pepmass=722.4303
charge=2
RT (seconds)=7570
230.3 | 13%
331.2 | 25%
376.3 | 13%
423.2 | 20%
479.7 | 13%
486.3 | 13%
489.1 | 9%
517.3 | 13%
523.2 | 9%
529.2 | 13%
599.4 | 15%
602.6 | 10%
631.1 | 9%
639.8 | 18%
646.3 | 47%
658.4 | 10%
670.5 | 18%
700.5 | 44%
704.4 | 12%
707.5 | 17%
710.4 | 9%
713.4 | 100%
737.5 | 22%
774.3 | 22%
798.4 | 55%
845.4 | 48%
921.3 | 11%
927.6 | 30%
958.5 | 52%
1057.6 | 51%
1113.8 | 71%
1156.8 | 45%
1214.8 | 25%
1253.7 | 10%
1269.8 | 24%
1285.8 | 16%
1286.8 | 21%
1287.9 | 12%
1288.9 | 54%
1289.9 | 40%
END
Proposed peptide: [TMT6plex]-TWEQALVVLR (prob. 99%)
PTMs: a TMT 6/10/11-plex tag on the N-terminus
Error: +0.8 ppm
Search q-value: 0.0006
Order not fixed by the main ion series: none
Assigned peaks: b1 (331.2), y4 (486.3), b2 (517.3), y5 (599.4), b3 (646.3), y6 (670.5), parent-18^2+ (713.4), b4 (774.3), y7 (798.4), b5 (845.4), y8 (927.6), b6 (958.5), b7 (1057.6), y9 (1113.8), b8 (1156.8), b9 (1269.8)

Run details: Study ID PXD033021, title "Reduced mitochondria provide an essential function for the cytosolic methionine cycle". The sample was prepared from Paratrimastix pyriformis. Sample conditions: material: cells; tmt channels: differential centrifugation subcellular fractions (LOPIT). Peptides were produced with trypsin as the protease. Peptides were fragmented with CID and the spectra were recorded on Orbitrap Fusion. Fragment masses are of low resolution, good to about 0.5 m/z.